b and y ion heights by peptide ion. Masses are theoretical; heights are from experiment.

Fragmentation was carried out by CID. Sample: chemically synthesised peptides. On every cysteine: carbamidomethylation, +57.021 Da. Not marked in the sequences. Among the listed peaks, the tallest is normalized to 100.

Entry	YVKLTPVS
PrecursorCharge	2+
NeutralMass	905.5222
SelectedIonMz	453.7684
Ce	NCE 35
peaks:
(205.118 1) = y2
(263.139 17) = b2
(302.171 22) = y3
(303.186 3) = b5^2
(351.713 24) = b6^2
(391.234 2) = b3
(401.247 100) = b7^2
(403.219 5) = y4
(504.318 3) = b4
(516.303 2) = y5
(605.366 25) = b5
(644.398 38) = y6
(702.419 4) = b6
(801.487 44) = b7

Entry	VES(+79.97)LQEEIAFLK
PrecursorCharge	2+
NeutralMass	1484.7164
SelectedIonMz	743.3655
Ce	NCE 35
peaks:
(229.118 2) = b2
(260.197 4) = y2
(396.117 2) = b3
(407.265 15) = y3
(478.302 12) = y4
(489.269 2) = y8^2
(591.386 7) = y5
(629.310 4) = y10^2
(637.259 11) = b5
(693.831 100) = y11^2
(720.429 7) = y6
(849.472 20) = y7
(895.344 1) = b7
(977.530 13) = y8
(1008.429 3) = b8
(1079.466 5) = b9
(1090.614 2) = y9
(1226.534 3) = b10
(1257.613 8) = y10
(1339.618 5) = b11

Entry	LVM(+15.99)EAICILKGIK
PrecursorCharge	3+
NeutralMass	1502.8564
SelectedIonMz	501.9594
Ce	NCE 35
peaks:
(213.160 11) = b2
(317.218 1) = y3
(360.195 4) = b3
(416.260 3) = y7^2
(445.313 3) = y4
(472.802 3) = y8^2
(489.238 3) = b4
(508.320 3) = y9^2
(558.397 2) = y5
(560.275 2) = b5
(572.842 24) = y10^2
(622.841 1) = b11^2
(646.359 100) = y11^2
(671.481 2) = y6
(673.359 2) = b6
(695.893 19) = y12^2
(831.512 2) = y7

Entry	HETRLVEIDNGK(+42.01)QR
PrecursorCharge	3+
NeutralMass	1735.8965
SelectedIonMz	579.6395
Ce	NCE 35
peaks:
(175.119 2) = y1
(184.582 3) = b3^2
(237.145 4) = y3^2
(262.632 4) = b4^2
(265.656 4) = y4^2
(267.109 13) = b2
(303.178 52) = y2
(319.174 5) = b5^2
(322.677 2) = y5^2
(368.156 1) = b3
(368.709 19) = b6^2
(380.191 8) = y6^2
(433.230 34) = b7^2
(473.283 8) = y3
(489.772 31) = b8^2
(501.254 5) = y8^2
(524.258 6) = b4
(530.305 36) = y4
(547.285 84) = b9^2
(550.788 5) = y9^2
(604.307 9) = b10^2
(632.818 8) = b11^2
(637.342 6) = b5
(644.347 66) = y5
(685.381 7) = y11^2
(717.870 4) = b12^2
(736.410 100) = b6
(759.374 41) = y6
(781.900 8) = b13^2
(800.426 94) = y13^2
(865.453 17) = b7
(872.458 18) = y7
(978.537 4) = b8
(1001.501 9) = y8
(1093.564 5) = b9
(1100.569 2) = y9
(1213.654 1) = y10

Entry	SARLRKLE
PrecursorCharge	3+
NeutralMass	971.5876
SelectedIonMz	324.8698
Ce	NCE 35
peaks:
(148.060 35) = y1
(159.076 6) = b2
(195.123 6) = y3^2
(261.145 14) = y2
(292.685 31) = b5^2
(315.178 24) = b3
(356.732 100) = b6^2
(389.239 4) = y3
(407.767 8) = y6^2
(413.275 96) = b7^2
(443.285 12) = y7^2
(584.363 4) = b5

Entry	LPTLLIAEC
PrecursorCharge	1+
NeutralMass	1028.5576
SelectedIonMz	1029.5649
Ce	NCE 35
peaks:
(312.192 3) = b3
(379.128 1) = y3
(425.276 23) = b4
(492.212 8) = y4
(538.360 55) = b5
(605.296 2) = y5
(651.444 72) = b6
(718.380 12) = y6
(722.481 35) = b7
(819.428 1) = y7
(851.524 100) = b8
(916.481 1) = y8

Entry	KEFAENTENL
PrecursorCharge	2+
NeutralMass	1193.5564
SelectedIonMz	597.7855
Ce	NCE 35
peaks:
(246.145 14) = y2
(258.145 7) = b2
(375.187 14) = y3
(405.213 8) = b3
(410.695 5) = b7^2
(475.217 5) = b8^2
(476.250 29) = b4
(532.238 100) = b9^2
(590.278 20) = y5
(605.293 10) = b5
(719.336 22) = b6
(790.358 8) = y7
(820.384 8) = b7
(937.426 14) = y8
(949.426 31) = b8
(1063.469 8) = b9
(1066.469 8) = y9

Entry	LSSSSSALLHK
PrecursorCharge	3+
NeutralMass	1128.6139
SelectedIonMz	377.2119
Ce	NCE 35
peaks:
(147.113 1) = y1
(201.123 10) = b2
(397.256 2) = y3
(421.740 2) = y8^2
(465.256 100) = y9^2
(508.772 99) = y10^2
(668.409 1) = y6

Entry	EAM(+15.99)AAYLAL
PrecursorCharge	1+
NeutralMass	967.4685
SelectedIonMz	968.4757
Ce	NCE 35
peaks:
(419.159 1) = b4
(490.197 5) = b5
(653.260 15) = b6
(766.344 54) = b7
(768.396 1) = y7
(837.381 100) = b8